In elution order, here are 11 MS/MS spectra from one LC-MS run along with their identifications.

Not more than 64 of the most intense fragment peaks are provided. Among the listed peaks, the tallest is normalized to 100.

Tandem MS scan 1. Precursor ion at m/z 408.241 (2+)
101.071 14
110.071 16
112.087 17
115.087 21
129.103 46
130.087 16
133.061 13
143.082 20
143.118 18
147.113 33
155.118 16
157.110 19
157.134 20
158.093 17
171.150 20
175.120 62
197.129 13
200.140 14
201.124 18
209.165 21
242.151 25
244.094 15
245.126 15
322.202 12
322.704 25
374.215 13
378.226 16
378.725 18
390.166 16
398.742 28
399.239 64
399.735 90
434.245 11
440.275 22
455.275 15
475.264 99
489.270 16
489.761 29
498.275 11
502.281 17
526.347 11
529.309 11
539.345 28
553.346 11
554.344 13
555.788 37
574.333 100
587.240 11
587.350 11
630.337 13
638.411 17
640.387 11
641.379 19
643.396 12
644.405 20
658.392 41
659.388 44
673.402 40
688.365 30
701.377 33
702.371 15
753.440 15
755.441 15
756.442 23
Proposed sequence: AAVVTAQR (confidence 99%)
Modifications: none
Calculated mass: 814.4661 Da
Bonds covered: 5 of 7
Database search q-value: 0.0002
Organism: Nitratidesulfovibrio vulgaris
Order not fixed by the main ion series: A6-Q7
Annotated peaks:
| m/z | ion |
|---|---|
| 101.071 | Q immonium |
| 112.087 | R-NH3 immonium |
| 115.087 | a2 |
| 143.082 | b2 |
| 157.110 | y1-H2O |
| 158.093 | y1-NH3 |
| 175.120 | y1 |
| 242.151 | b3 |
| 374.215 | y3 |
| 399.239 | precursor-H2O 2+ |
| 475.264 | y4 |
| 574.333 | y5 |
| 673.402 | y6 |
Probably mixed in: IDQNDVVHRK (3+), giving y1 147.113, y3 440.275, y4 539.345, y5 638.411, y6 753.440

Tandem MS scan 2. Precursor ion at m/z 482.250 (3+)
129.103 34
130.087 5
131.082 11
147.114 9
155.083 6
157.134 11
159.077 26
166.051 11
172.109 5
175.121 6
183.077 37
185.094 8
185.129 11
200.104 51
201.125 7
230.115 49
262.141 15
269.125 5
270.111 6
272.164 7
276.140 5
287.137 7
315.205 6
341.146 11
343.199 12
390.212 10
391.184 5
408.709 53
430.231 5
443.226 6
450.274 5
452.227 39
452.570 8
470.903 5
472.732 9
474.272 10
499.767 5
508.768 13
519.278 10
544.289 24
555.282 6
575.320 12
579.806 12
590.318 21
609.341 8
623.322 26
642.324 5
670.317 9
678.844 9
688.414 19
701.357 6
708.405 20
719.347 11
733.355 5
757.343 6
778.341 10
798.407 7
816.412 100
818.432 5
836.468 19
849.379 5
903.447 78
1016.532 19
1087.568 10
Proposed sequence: AQSAALSPEAKEDK (confidence 99%)
Modifications: none
Calculated mass: 1443.7205 Da
Bonds covered: 11 of 13
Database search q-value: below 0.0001
Organism: Nitratidesulfovibrio vulgaris
Order not fixed by the main ion series: A1-Q2, P8-E9
Annotated peaks:
| m/z | ion |
|---|---|
| 129.103 | y1-H2O |
| 130.087 | y1-NH3 |
| 131.082 | internal SA-CO |
| 147.114 | y1 |
| 157.134 | internal AL-CO |
| 159.077 | internal SA |
| 172.109 | a2 |
| 183.077 | b2-NH3 |
| 185.094 | internal SP |
| 185.129 | internal AL |
| 200.104 | b2 |
| 201.125 | internal LS |
| 230.115 | internal SAA |
| 262.141 | y2 |
| 269.125 | b3-H2O |
| 270.111 | b3-NH3 |
| 272.164 | internal ALS |
| 287.137 | b3 |
| 341.146 | b4-NH3 |
| 343.199 | internal SAAL |
| 391.184 | y3 |
| 408.709 | y7 2+ |
| 443.226 | y8-H2O 2+ |
| 452.227 | y8 2+ |
| 499.767 | y9-H2O 2+ |
| 508.768 | y9 2+ |
| 519.278 | y4 |
| 544.289 | y10 2+ |
| 555.282 | internal PEAKE |
| 579.806 | y11 2+ |
| 590.318 | y5 |
| 623.322 | y12 2+ |
| 678.844 | y13-NH3 2+ |
| 798.407 | y7-H2O |
| 816.412 | y7 |
| 903.447 | y8 |
| 1016.532 | y9 |
| 1087.568 | y10 |

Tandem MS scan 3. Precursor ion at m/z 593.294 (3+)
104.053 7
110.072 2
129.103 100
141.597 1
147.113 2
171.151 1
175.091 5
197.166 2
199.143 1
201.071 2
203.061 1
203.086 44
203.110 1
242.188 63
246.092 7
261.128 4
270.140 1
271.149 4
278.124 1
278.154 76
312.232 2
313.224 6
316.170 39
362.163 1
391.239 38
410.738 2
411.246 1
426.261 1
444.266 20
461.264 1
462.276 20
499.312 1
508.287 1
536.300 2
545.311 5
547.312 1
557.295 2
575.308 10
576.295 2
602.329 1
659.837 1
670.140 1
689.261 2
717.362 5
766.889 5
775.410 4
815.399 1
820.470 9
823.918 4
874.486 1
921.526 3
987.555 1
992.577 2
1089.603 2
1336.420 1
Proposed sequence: MNVDDNPATPSKYGIR (confidence 90%)
Modifications: none
Calculated mass: 1776.8465 Da
Bonds covered: 9 of 15
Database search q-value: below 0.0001
Organism: Nitratidesulfovibrio vulgaris
Order not fixed by the main ion series: P7-A8, P10-K12, Y13-R16
Annotated peaks:
| m/z | ion |
|---|---|
| 104.053 | M immonium |
| 246.092 | b2 |
| 410.738 | y7 2+ |
| 461.264 | y8 2+ |
| 508.287 | y4 |
| 536.300 | y10-H2O 2+ |
| 545.311 | y10 2+ |
| 602.329 | y11 2+ |
| 659.837 | y12 2+ |
| 689.261 | b6 |
| 717.362 | y13 2+ |
| 766.889 | y14 2+ |
| 815.399 | y15-NH3 2+ |
| 820.470 | y7 |
| 823.918 | y15 2+ |
| 921.526 | y8 |
| 1089.603 | y10 |

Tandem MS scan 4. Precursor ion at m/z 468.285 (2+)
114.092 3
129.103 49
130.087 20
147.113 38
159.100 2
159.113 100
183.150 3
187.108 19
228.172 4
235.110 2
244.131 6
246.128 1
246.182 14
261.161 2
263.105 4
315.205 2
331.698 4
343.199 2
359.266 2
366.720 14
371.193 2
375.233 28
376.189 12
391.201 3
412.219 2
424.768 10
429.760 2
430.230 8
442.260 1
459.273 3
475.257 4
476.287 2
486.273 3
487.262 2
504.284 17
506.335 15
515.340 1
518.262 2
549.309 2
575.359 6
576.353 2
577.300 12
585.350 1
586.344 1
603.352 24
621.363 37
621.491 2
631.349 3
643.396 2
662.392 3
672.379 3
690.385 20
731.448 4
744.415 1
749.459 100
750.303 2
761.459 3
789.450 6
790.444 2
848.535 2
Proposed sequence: SVKDFLVK (confidence 99%)
Modifications: none
Calculated mass: 934.5488 Da
Bonds covered: 7 of 7
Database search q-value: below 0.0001
Organism: Nitratidesulfovibrio vulgaris
Order not fixed by the main ion series: none
Annotated peaks:
| m/z | ion |
|---|---|
| 129.103 | y1-H2O |
| 130.087 | y1-NH3 |
| 147.113 | y1 |
| 159.113 | a2 |
| 187.108 | b2 |
| 228.172 | y2-H2O |
| 235.110 | internal DF-CO |
| 244.131 | internal KD |
| 246.182 | y2 |
| 261.161 | internal FL |
| 263.105 | internal DF |
| 315.205 | b3 |
| 343.199 | internal VKD |
| 359.266 | y3 |
| 366.720 | y6-NH3 2+ |
| 375.233 | y6 2+ |
| 376.189 | internal DFL |
| 391.201 | internal KDF |
| 412.219 | b4-H2O |
| 424.768 | y7 2+ |
| 430.230 | b4 |
| 475.257 | internal DFLV |
| 504.284 | internal KDFL |
| 506.335 | y4 |
| 549.309 | a5 |
| 577.300 | b5 |
| 603.352 | y5-H2O |
| 621.363 | y5 |
| 662.392 | a6 |
| 672.379 | b6-H2O |
| 690.385 | b6 |
| 731.448 | y6-H2O |
| 749.459 | y6 |
| 761.459 | a7 |
| 789.450 | b7 |
| 848.535 | y7 |

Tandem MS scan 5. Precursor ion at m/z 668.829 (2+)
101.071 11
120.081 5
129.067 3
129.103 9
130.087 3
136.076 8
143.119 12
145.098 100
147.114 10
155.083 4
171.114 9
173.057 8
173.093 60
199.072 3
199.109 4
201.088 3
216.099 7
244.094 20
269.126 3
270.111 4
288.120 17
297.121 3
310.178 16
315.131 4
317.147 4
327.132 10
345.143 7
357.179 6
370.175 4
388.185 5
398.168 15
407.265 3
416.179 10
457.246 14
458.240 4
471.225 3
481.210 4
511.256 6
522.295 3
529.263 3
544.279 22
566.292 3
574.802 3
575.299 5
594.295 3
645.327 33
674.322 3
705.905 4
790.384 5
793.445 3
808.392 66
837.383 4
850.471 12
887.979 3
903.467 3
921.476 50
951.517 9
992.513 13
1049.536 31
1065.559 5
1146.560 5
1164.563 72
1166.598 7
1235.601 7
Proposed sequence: TADGALYTSFYK (confidence 99%)
Modifications: none
Calculated mass: 1335.6347 Da
Bonds covered: 11 of 11
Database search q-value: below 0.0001
Organism: Nitratidesulfovibrio vulgaris
Order not fixed by the main ion series: none
Annotated peaks:
| m/z | ion |
|---|---|
| 101.071 | internal GA-CO |
| 120.081 | F immonium |
| 129.067 | internal GA |
| 129.103 | y1-H2O |
| 130.087 | y1-NH3 |
| 136.076 | Y immonium |
| 145.098 | a2 |
| 147.114 | y1 |
| 155.083 | b2-H2O |
| 173.057 | internal DG |
| 173.093 | b2 |
| 244.094 | internal ADG |
| 270.111 | b3-H2O |
| 288.120 | b3 |
| 310.178 | y2 |
| 315.131 | internal ADGA |
| 317.147 | a4 |
| 327.132 | b4-H2O |
| 345.143 | b4 |
| 357.179 | internal DGAL |
| 388.185 | a5 |
| 398.168 | b5-H2O |
| 416.179 | b5 |
| 457.246 | y3 |
| 511.256 | b6-H2O |
| 529.263 | b6 |
| 544.279 | y4 |
| 645.327 | y5 |
| 674.322 | b7-H2O |
| 790.384 | y6-H2O |
| 808.392 | y6 |
| 903.467 | y7-H2O |
| 921.476 | y7 |
| 992.513 | y8 |
| 1049.536 | y9 |
| 1146.560 | y10-H2O |
| 1164.563 | y10 |
| 1235.601 | y11 |
Probably mixed in: AVTNTGGTIDFLK (2+), giving b2 171.114, y3 407.265, y4 522.295, y7 793.445, y8 850.471, y9 951.517, y10 1065.559

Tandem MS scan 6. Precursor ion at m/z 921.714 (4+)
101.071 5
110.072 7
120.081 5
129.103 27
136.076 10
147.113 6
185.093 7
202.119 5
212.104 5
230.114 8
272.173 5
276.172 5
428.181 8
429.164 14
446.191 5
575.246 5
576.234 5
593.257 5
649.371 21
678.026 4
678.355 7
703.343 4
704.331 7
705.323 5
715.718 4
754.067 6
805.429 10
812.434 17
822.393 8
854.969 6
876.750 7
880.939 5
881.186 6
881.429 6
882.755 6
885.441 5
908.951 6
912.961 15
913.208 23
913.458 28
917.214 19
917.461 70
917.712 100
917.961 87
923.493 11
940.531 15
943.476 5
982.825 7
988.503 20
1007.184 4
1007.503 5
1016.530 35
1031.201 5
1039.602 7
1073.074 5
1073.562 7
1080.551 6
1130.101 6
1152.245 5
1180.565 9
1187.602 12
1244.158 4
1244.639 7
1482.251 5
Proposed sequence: QTTDFKPSEYLDNIGEHVVGHNYVKYPYNKK (confidence 99%)
Modifications: none
Calculated mass: 3682.8056 Da
Bonds covered: 17 of 30
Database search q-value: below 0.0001
Organism: Methanococcus maripaludis
Order not fixed by the main ion series: Q1-T2, T3-D4, P7-Y10, G15-E16, V19-Y23, P27-K30
Annotated peaks:
| m/z | ion |
|---|---|
| 101.071 | a1 |
| 110.072 | H immonium |
| 120.081 | F immonium |
| 129.103 | y1-H2O |
| 136.076 | Y immonium |
| 147.113 | y1 |
| 185.093 | internal PS |
| 202.119 | a2 |
| 212.104 | b2-H2O |
| 230.114 | b2 |
| 276.172 | internal FK |
| 428.181 | b4-H2O |
| 429.164 | b4-NH3 |
| 446.191 | b4 |
| 575.246 | b5-H2O |
| 576.234 | b5-NH3 |
| 593.257 | b5 |
| 649.371 | y5 |
| 678.026 | y17 3+ |
| 678.355 | y17 3+ iso1 |
| 703.343 | b6-H2O |
| 704.331 | b6-NH3 |
| 715.718 | y18 3+ |
| 805.429 | y13 2+ |
| 812.434 | y6 |
| 854.969 | y14 2+ |
| 917.214 | precursor-H2O 4+ |
| 917.461 | precursor-NH3 4+ |
| 917.712 | precursor-NH3 4+ iso1 |
| 917.961 | precursor-NH3 4+ iso2 |
| 923.493 | y15 2+ |
| 940.531 | y7 |
| 988.503 | y25 3+ |
| 1016.530 | y17 2+ |
| 1031.201 | y26 3+ |
| 1039.602 | y8 |
| 1073.074 | y18 2+ |
| 1130.101 | y19 2+ |
| 1152.245 | y29 3+ |
| 1187.602 | y20 2+ |
| 1244.158 | y21 2+ |
| 1482.251 | y25 2+ |

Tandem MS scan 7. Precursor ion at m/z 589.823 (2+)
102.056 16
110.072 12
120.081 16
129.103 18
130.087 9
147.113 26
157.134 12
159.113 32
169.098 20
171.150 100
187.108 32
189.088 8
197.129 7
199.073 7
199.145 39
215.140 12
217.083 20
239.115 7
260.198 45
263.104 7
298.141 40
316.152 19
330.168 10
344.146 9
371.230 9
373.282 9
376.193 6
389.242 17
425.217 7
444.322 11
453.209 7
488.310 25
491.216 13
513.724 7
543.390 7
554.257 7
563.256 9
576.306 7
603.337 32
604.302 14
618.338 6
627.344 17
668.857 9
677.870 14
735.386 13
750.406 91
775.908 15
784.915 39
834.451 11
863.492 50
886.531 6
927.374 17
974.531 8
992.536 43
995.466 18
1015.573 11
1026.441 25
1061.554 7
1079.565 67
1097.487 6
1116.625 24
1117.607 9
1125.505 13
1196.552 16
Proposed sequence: VSEIFDVELK (confidence 99%)
Modifications: none
Calculated mass: 1177.6231 Da
Bonds covered: 9 of 9
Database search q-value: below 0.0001
Organism: Methanococcus maripaludis
Order not fixed by the main ion series: none
Annotated peaks:
| m/z | ion |
|---|---|
| 102.056 | E immonium |
| 120.081 | F immonium |
| 129.103 | y1-H2O |
| 130.087 | y1-NH3 |
| 147.113 | y1 |
| 159.113 | a2 |
| 169.098 | b2-H2O |
| 187.108 | b2 |
| 189.088 | internal SE-CO |
| 199.073 | internal SE-H2O |
| 217.083 | internal SE |
| 260.198 | y2 |
| 263.104 | internal FD |
| 298.141 | b3-H2O |
| 316.152 | b3 |
| 330.168 | internal SEI |
| 344.146 | internal DVE |
| 371.230 | y3-H2O |
| 389.242 | y3 |
| 488.310 | y4 |
| 491.216 | internal FDVE |
| 576.306 | b5 |
| 603.337 | y5 |
| 750.406 | y6 |
| 863.492 | y7 |
| 974.531 | y8-H2O |
| 992.536 | y8 |
| 1061.554 | y9-H2O |
| 1079.565 | y9 |
Probably mixed in: VVVDTHTEDEVVAILK (3+), giving b2 199.145, y3 373.282, y4 444.322, y5 543.390, y8 886.531, y9 1015.573, y10 1116.625, b10 1125.505

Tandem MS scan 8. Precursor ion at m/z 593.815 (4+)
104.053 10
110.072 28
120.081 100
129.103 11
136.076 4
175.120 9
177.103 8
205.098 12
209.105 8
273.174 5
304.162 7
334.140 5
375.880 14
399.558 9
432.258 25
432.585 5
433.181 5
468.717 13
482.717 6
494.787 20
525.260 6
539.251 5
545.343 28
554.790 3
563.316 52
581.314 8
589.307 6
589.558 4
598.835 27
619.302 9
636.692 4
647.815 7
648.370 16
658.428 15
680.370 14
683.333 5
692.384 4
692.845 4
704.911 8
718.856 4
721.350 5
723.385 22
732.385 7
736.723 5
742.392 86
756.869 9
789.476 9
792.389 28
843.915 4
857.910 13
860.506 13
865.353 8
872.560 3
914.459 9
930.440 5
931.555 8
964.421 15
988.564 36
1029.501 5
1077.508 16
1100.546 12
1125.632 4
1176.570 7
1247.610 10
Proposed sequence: FGEMERDVLVAHGAAMLLKER (confidence 99%)
Modifications: none
Calculated mass: 2371.2141 Da
Bonds covered: 18 of 20
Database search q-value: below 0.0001
Organism: Methanococcus maripaludis
Order not fixed by the main ion series: E5-D7
Annotated peaks:
| m/z | ion |
|---|---|
| 104.053 | M immonium |
| 110.072 | H immonium |
| 120.081 | F immonium |
| 175.120 | y1 |
| 177.103 | a2 |
| 205.098 | b2 |
| 209.105 | internal AH |
| 273.174 | y4 2+ |
| 304.162 | y2 |
| 334.140 | b3 |
| 375.880 | y10 3+ |
| 399.558 | y11 3+ |
| 432.258 | y3 |
| 432.585 | y12 3+ |
| 433.181 | b7 2+ |
| 482.717 | b8 2+ |
| 494.787 | y9 2+ |
| 545.343 | y4 |
| 563.316 | y10 2+ |
| 589.307 | precursor-H2O 4+ |
| 589.558 | precursor-NH3 4+ |
| 598.835 | y11 2+ |
| 636.692 | y17 3+ |
| 648.370 | y12 2+ |
| 658.428 | y5 |
| 680.370 | y18 3+ |
| 692.845 | b12 2+ |
| 704.911 | y13 2+ |
| 721.350 | b13 2+ |
| 723.385 | y19 3+ |
| 742.392 | y20 3+ |
| 756.869 | b14 2+ |
| 789.476 | y6 |
| 792.389 | b15 2+ |
| 857.910 | b16 2+ |
| 860.506 | y7 |
| 865.353 | b7 |
| 914.459 | b17 2+ |
| 964.421 | b8 |
| 988.564 | y9 |
| 1077.508 | b9 |
| 1125.632 | y10 |
| 1176.570 | b10 |
| 1247.610 | b11 |

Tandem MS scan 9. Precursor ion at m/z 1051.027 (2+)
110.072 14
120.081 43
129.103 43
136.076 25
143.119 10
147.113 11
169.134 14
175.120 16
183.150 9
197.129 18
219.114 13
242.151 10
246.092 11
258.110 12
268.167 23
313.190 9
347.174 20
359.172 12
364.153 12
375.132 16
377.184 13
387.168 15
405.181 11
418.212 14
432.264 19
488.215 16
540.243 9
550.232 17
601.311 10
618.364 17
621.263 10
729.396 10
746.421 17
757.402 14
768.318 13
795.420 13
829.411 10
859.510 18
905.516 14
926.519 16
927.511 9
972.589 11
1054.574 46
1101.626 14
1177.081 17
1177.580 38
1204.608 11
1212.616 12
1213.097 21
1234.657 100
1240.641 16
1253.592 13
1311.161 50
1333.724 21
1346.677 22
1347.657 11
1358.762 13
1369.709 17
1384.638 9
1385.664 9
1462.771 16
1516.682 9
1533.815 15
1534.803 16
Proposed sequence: EAGFYAEVPEDLFNLMKK (confidence 90%)
Modifications: none
Calculated mass: 2100.0238 Da
Bonds covered: 7 of 17
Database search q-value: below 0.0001
Organism: Methanococcus maripaludis
Order not fixed by the main ion series: E1-G3, P9-K17
Annotated peaks:
| m/z | ion |
|---|---|
| 120.081 | F immonium |
| 129.103 | y1-H2O |
| 136.076 | Y immonium |
| 147.113 | y1 |
| 258.110 | b3 |
| 364.153 | internal YAE |
| 377.184 | a4 |
| 387.168 | b4-H2O |
| 405.181 | b4 |
| 550.232 | b5-H2O |
| 768.318 | b7 |
| 1234.657 | y10 |
| 1333.724 | y11 |
| 1462.771 | y12 |
| 1533.815 | y13 |
Probably mixed in: FAAGIAPVAPVIGDDLKMMGATNDMVLYGGR (3+), giving y1 175.120, b2 219.114, b4 347.174, y7 795.420, y12 1253.592, y13 1384.638

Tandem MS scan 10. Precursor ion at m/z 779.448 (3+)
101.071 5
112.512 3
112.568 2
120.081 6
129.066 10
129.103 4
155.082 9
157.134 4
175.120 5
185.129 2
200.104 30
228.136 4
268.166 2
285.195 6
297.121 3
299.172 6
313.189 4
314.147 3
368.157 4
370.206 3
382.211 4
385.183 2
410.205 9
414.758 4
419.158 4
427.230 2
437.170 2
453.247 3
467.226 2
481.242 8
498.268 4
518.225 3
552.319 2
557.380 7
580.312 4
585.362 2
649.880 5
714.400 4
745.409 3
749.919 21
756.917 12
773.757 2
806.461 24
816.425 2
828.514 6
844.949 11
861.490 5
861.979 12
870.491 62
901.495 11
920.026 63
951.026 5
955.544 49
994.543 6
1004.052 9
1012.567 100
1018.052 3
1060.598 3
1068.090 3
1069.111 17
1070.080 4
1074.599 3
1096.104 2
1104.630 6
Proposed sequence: GAALNAVQIAEELIDRDLVAVR (confidence 90%)
Modifications: none
Calculated mass: 2335.2860 Da
Bonds covered: 14 of 21
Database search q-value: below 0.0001
Organism: Nitratidesulfovibrio vulgaris
Order not fixed by the main ion series: G1-A2, L13-D15, R16-D17, L18-V21
Annotated peaks:
| m/z | ion |
|---|---|
| 101.071 | a2 |
| 129.066 | b2 |
| 157.134 | internal AL-CO |
| 175.120 | y1 |
| 185.129 | internal AL |
| 200.104 | b3 |
| 228.136 | internal LN |
| 285.195 | a4 |
| 299.172 | internal ALN |
| 313.189 | b4 |
| 410.205 | b5-NH3 |
| 414.758 | y7 2+ |
| 427.230 | b5 |
| 481.242 | b6-NH3 |
| 498.268 | b6 |
| 557.380 | y5 |
| 580.312 | b7-NH3 |
| 585.362 | y10 2+ |
| 649.880 | y11 2+ |
| 714.400 | y12 2+ |
| 749.919 | y13 2+ |
| 773.757 | precursor-NH3 3+ |
| 806.461 | y14 2+ |
| 828.514 | y7 |
| 861.490 | y15-H2O 2+ |
| 861.979 | y15-NH3 2+ |
| 870.491 | y15 2+ |
| 920.026 | y16 2+ |
| 955.544 | y17 2+ |
| 1004.052 | y18-NH3 2+ |
| 1012.567 | y18 2+ |
| 1060.598 | y19-NH3 2+ |
| 1069.111 | y19 2+ |
| 1096.104 | y20-NH3 2+ |
| 1104.630 | y20 2+ |

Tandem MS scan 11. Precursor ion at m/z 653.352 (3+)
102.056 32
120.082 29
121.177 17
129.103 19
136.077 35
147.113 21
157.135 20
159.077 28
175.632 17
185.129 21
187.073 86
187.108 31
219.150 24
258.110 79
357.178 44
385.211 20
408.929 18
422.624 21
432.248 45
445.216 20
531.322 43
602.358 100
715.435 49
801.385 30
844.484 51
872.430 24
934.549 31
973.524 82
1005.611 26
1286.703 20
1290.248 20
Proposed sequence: DAAVMLAEALEEIAVDVAK (confidence 90%)
Modifications: none
Calculated mass: 1957.0078 Da
Bonds covered: 13 of 18
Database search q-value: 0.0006
Organism: Methanococcus maripaludis
Order not fixed by the main ion series: D1-A2, M5-A7, D16-A18
Annotated peaks:
| m/z | ion |
|---|---|
| 102.056 | E immonium |
| 129.103 | y1-H2O |
| 147.113 | y1 |
| 157.135 | internal LA-CO |
| 159.077 | a2 |
| 185.129 | internal LA |
| 187.073 | b2 |
| 258.110 | b3 |
| 357.178 | b4 |
| 385.211 | internal LAEA |
| 432.248 | y4 |
| 445.216 | internal MLAE |
| 531.322 | y5 |
| 602.358 | y6 |
| 715.435 | y7 |
| 801.385 | b8 |
| 844.484 | y8 |
| 872.430 | b9 |
| 973.524 | y9 |
| 1286.703 | y12 |

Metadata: Species listed for the study: Nitratidesulfovibrio vulgaris str. Hildenborough and Methanococcus maripaludis S2. The proteins had been digested by trypsin. Acquired on Orbitrap Exploris 480 with HCD.